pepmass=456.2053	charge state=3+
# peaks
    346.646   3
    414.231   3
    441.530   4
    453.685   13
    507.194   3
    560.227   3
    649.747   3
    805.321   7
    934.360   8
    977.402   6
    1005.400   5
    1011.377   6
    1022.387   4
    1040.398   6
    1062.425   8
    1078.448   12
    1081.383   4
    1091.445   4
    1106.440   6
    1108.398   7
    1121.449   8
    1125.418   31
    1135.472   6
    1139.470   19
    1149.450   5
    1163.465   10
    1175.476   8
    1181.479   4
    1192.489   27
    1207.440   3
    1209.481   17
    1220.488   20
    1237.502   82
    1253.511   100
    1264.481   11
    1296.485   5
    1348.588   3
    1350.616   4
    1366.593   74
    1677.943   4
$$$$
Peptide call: INVYYNEATGGK with a potassium ion in place of a proton (+37.956 Da); the site is not settled 0.90
Organism: Homo sapiens
Fragment annotation:
  1040.40 y(9)
  1139.47 y(10) +V
  1253.51 y(11) +N
  934.36 b(7)
  1005.40 b(8) +A
  1106.44 b(9) +T
  1163.47 b(10) +G
  1220.49 b(11) +G
  1022.39 y(9)-H2O
  1121.45 y(10)-H2O
  977.40 a(8)
  1078.45 a(9)
  1135.47 a(10)
  1192.49 a(11)
  1366.59 prec

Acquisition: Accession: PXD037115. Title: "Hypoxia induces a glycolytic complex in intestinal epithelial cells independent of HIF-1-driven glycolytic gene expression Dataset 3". This sample is of Homo sapiens origin. Sample conditions: strain: Caco-2; material: cells. Proteolytic enzyme: trypsin. MS instrument: Q Exactive. The peak lists were processed by MaxQuant, which moves fragments of known charge to their 1+ m/z.